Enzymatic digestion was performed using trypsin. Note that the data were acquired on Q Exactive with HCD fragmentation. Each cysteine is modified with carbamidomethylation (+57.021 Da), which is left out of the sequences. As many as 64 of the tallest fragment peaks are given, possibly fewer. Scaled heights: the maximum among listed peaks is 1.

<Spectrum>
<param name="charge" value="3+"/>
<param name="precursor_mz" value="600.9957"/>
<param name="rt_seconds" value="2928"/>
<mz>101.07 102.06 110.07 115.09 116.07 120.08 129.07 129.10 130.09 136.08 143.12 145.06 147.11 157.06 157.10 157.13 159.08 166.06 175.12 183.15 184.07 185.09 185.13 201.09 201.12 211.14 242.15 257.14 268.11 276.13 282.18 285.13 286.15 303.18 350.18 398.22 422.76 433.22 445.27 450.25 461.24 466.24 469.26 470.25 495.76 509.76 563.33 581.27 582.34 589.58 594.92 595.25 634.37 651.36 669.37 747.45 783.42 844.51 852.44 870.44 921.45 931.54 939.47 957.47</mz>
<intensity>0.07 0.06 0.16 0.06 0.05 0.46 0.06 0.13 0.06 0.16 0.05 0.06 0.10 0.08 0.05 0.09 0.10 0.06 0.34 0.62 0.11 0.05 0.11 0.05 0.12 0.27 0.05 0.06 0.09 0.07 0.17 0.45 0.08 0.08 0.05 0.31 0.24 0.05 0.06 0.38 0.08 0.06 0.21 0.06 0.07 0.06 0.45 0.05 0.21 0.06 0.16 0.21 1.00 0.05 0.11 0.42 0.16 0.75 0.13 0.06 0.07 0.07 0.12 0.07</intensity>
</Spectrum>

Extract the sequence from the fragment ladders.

For the precursor at m/z 600.9957 in charge state 3+, the neutral mass is 1799.965 Da.

Starting from water plus a proton (19.018), the y series reads from the C-terminus:
y1 175.12: +156.10 = R
y2 303.18: +128.06 = Q
y3 450.25: +147.07 = F
y4 563.33: +113.08 = L/I
y5 634.37: +71.04 = A
y6 747.45: +113.08 = L/I
y7 844.51: +97.06 = P
y8 931.54: +87.03 = S
Subtracting the last y ion from MH+: 869.43 = a gap (residues unknown)

b series, read from the N-terminus, beginning at a proton (1.007):
b2 285.13: +284.12 = a mass that would fit F + H
b3 398.22: +113.09 = L/I
b4 469.26: +71.04 = A
b5 582.34: +113.08 = L/I
b6 669.37: +87.03 = S
b(n) 783.42: +114.05 = perhaps N, or G + G
b(n) 957.47: +174.05 = perhaps S + S

From b 783.42, y 931.54 and the neutral mass: 87.02 = S

Combined: {284.12}LALS{114.05}SSPLALFQR. These steps give only the mass of each gap. Mass does not tell L from I, so L stands for either.

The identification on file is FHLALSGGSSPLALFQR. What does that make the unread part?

284.12 Da is FH, whose residues add up to 284.127.
114.05 Da is GG, whose residues add up to 114.043.
Total: 1799.968 Da calculated, 1799.965 Da from the precursor.

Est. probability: 0.99
Marked peaks: 175.12 (y1), 303.18 (y2), 450.25 (y3), 563.33 (y4), 634.37 (y5), 747.45 (y6), 844.51 (y7), 422.76 (y7++), 931.54 (y8), 285.13 (b2), 398.22 (b3), 469.26 (b4), 582.34 (b5), 669.37 (b6), 783.42 (b8), 957.47 (b10), 433.22 (y3-NH3), 651.36 (b6-H2O), 852.44 (b9-H2O), 939.47 (b10-H2O), 257.14 (a2), 145.06 (internal SG), 157.10 (internal SP-CO), 157.13 (internal LA-CO), 183.15 (internal PL-CO), 185.09 (internal SP), 185.13 (internal LA), 201.12 (internal LS), 211.14 (internal PL), 276.13 (internal FQ), 282.18 (internal PLA), 101.07 (imm Q), 110.07 (imm H), 120.08 (imm F)